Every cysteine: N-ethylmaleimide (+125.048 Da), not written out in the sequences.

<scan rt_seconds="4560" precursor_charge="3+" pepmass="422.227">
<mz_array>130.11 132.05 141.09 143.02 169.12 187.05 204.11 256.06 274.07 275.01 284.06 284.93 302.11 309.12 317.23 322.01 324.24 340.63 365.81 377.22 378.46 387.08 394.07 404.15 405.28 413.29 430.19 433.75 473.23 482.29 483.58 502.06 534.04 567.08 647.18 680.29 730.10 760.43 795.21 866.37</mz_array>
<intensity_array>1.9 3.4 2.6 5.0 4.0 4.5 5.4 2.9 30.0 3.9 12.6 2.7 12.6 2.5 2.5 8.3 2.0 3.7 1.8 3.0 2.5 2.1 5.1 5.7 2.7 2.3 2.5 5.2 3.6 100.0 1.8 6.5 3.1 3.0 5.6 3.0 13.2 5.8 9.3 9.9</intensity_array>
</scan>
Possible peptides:
1. DWPADLHLIGK | high
Modified residues: none
Formula: C59H89N15O16
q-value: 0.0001
Stretches of unproven order: D1-W2, L6-H7, G10-K11
Matched peaks: 482.29: y9++, 274.07: a2, 302.11: b2, 866.37: y8, 795.21: y7, 322.01: y9+++, 204.11: y2, 433.75: y8++, 187.05: y2-NH3, 680.29: y6, 317.23: y3, 430.19: y4

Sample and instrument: Protein digestion was performed with trypsin. Acquired on Orbitrap Fusion Lumos with HCD. Expect fragment mass errors of up to 0.5 m/z.